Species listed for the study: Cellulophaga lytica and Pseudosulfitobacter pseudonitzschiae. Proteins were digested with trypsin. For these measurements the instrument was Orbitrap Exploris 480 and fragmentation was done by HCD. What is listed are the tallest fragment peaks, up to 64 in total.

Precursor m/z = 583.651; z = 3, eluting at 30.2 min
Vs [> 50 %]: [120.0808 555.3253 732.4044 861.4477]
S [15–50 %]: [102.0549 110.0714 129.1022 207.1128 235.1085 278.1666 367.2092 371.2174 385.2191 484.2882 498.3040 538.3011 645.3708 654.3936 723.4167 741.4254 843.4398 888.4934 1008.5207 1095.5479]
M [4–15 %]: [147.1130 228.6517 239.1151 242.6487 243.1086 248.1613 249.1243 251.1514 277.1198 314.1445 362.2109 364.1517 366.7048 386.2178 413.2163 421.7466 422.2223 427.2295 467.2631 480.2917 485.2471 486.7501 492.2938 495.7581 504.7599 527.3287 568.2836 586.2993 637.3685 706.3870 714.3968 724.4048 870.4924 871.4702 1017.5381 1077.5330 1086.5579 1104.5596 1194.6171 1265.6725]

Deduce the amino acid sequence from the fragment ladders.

Neutral mass 1747.931 Da (precursor m/z 583.651, 3+).

With water plus a proton (19.018) as the starting point, the y ladder from the C-terminus reads:
y1 147.1130: +128.0952 = K
y2 248.1613: +101.0483 = T
y3 385.2191: +137.0578 = H
y4 498.3040: +113.0849 = L/I
y5 645.3708: +147.0668 = F
y6 732.4044: +87.0336 = S
y7 861.4477: +129.0433 = E
y8 1008.5207: +147.0730 = F
y9 1095.5479: +87.0272 = S
y10 1194.6171: +99.0692 = V
From the last y ion up to MH+: 554.32 = a gap (residues unknown)

b series read N-terminus first; origin at a proton (1.007):
b? 484.2882: +483.2809 = a gap (residues unknown)
b? 555.3253: +71.0371 = A
b? 654.3936: +99.0683 = V
b? 741.4254: +87.0318 = S
b? 888.4934: +147.0680 = F
b? 1017.5381: +129.0447 = E
b? 1104.5596: +87.0215 = S

Reading, N- to C-terminus: (483.2809 Da)AVSFESFLHTK (unresolved stretches are given as masses). I and L are not distinguished.

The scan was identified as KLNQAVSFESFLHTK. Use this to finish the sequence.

483.2809 = KLNQ (calculated 483.281)
Whole peptide: calculated 1747.926 Da, measured 1747.931.

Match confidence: 99%
Annotation: 102.0549 -> Imm-E | 110.0714 -> Imm-H | 120.0808 -> Imm-F | 129.1022 -> y1-H2O | 147.1130 -> y1 | 207.1128 -> internal SF-CO | 235.1085 -> internal SF | 239.1151 -> internal HT | 242.6487 -> b4++ | 243.1086 -> internal NQ | 248.1613 -> y2 | 249.1243 -> internal FE-CO | 251.1514 -> internal LH | 277.1198 -> internal FE | 278.1666 -> b5++ | 314.1445 -> internal NQA | 362.2109 -> b7-H2O++ | 364.1517 -> internal SFE | 366.7048 -> y6++ | 367.2092 -> y3-H2O | 371.2174 -> b7++ | 385.2191 -> y3 | 413.2163 -> internal NQAV | 422.2223 -> y7-H2O++ | 427.2295 -> internal LNQA | 467.2631 -> b4-NH3 | 480.2917 -> y4-H2O | 484.2882 -> b4 | 495.7581 -> y8-H2O++ | 498.3040 -> y4 | 504.7599 -> y8++ | 527.3287 -> a5 | 538.3011 -> b5-NH3 | 555.3253 -> b5 | 637.3685 -> b6-NH3 | 645.3708 -> y5 | 654.3936 -> b6 | 714.3968 -> y6-H2O | 723.4167 -> b7-H2O | 724.4048 -> b7-NH3 | 732.4044 -> y6 | 741.4254 -> b7 | 843.4398 -> y7-H2O | 861.4477 -> y7 | 871.4702 -> b8-NH3 | 888.4934 -> b8 | 1008.5207 -> y8 | 1017.5381 -> b9 | 1077.5330 -> y9-H2O | 1086.5579 -> b10-H2O | 1095.5479 -> y9 | 1104.5596 -> b10 | 1194.6171 -> y10